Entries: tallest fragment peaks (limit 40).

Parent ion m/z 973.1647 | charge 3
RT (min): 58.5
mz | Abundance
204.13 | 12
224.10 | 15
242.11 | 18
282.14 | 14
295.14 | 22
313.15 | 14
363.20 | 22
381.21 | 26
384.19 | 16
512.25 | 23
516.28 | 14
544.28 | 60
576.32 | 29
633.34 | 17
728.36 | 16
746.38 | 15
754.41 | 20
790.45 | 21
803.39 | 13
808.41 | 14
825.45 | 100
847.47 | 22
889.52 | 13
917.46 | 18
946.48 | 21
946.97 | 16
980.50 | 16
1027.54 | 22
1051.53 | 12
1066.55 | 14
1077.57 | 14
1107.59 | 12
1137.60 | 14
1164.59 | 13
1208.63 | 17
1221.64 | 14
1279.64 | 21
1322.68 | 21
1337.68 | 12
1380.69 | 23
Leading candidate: (+57.02)-TTPPSVYPLAPGSAAQTNSMVTLGC(+57.02)LVK
Conf.: 0.30
Other candidates: -
Fragment assignments: {"b2-H2O": 242.11, "int(PPS)": 282.14, "int(APGS)": 313.15, "int(PPSV)": 381.21, "int(PGSAA)": 384.19, "int(PGSAAQ)": 512.25, "int(PPSVY)": 544.28, "y5": 576.32, "y7": 790.45, "b7": 803.39, "y8": 889.52, "y18++": 917.46, "b10-H2O": 1066.55, "y10": 1107.59, "y11": 1221.64, "y12": 1322.68}

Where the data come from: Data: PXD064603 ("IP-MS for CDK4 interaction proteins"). Organism: Homo sapiens. Conditions of this sample: strain: HEK-293T; material: cells; genotype: Flag empty vector; treatment: anti-Flag immunoprecipitation; time: 48 h after transfection; extract: Flag M2-agarose pull-down, SDS-PAGE. Protein cleavage by trypsin. Spectra were acquired by HCD fragmentation; the instrument was Orbitrap Fusion Lumos.